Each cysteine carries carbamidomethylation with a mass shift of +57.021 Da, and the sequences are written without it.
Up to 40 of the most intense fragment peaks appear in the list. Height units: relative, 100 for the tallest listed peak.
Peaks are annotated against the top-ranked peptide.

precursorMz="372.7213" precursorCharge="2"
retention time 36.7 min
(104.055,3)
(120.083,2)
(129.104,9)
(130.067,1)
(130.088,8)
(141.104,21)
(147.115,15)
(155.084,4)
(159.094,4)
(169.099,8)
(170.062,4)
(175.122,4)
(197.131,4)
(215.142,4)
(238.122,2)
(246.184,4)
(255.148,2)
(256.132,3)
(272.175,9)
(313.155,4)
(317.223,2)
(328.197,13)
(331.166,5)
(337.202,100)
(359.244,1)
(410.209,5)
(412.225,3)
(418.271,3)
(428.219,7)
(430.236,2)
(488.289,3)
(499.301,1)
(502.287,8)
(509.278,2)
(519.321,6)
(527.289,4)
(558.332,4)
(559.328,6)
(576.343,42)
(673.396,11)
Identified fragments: 337.20 [y7(2+)] | 576.34 [y6] | 141.10 [a2] | 147.12 [y1] | 328.20 [y7-H2O(2+)] | 673.40 [y7] | 129.10 [y1-H2O] | 169.10 [b2] | 130.09 [y1-NH3] | 428.22 [b5] | 519.32 [y5] | 331.17 [int(GTTA)] | 410.21 [b5-H2O] | 246.18 [y2] | 155.08 [int(PG)] | 558.33 [y6-H2O] | 527.29 [int(PGTTAV)] | 418.27 [y4] | 256.13 [int(PGT)] | 317.22 [y3] | 238.12 [int(PGT-H2O)]
Proposed peptide: APGTTAVK (99%)
Mods: none; Backbone bonds with an ion: 7 of 7; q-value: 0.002; Protein match: Class II fructose-bisphosphate aldolase (RAK27_14945, A0AAW9KCY8); Neutral mass: 743.428 Da

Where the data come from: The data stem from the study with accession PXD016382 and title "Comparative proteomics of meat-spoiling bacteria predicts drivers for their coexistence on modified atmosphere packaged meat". Experimental condition: material: bacterial cells; medium: meat simulation medium; time: exponential growth phase. For digestion, trypsin was used. Precursors were fragmented using HCD; instrument: Q Exactive HF-X.